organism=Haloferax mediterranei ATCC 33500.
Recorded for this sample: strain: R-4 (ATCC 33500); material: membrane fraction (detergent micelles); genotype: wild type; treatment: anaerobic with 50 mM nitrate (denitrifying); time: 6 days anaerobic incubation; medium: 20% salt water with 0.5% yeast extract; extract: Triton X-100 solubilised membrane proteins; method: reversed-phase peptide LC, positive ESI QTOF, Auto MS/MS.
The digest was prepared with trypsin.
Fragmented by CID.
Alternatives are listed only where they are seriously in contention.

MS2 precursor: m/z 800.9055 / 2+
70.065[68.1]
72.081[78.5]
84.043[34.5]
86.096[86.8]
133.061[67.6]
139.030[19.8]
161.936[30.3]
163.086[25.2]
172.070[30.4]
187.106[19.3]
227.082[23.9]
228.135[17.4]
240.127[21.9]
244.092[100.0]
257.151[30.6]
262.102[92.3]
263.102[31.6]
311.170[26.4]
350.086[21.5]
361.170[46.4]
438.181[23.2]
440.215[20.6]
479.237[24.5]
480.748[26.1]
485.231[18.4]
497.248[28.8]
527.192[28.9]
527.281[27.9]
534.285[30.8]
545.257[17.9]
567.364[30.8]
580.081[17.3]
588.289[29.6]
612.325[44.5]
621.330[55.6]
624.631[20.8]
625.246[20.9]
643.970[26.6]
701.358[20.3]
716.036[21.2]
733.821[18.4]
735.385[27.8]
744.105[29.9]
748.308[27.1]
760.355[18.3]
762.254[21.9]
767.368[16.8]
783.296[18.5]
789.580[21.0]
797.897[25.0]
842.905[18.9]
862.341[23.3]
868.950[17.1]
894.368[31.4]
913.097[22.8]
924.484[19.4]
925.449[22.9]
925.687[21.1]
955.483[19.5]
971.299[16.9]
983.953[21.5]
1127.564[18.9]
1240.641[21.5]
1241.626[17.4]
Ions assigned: 133.061 y1, 262.102 y2, 361.170 y3, 588.289 y5, 545.257 b6, 1127.564 b12, 1240.641 b13, 244.092 y2-H2O, 440.215 b5-H2O, 924.484 b10-H2O, 925.449 b10-NH3, 72.081 V immonium, 84.043 E-H2O immonium, 86.096 L/I immonium
Candidate peptides:
  AGLTDSLGNLANLVEN 90%
Formula: C67H113N19O26 | Monoisotopic mass: 1599.8104 Da | Explained intensity: 34% | Protein's organism: Haloferax mediterranei | Stretches of unproven order: A1-S6, L7-A11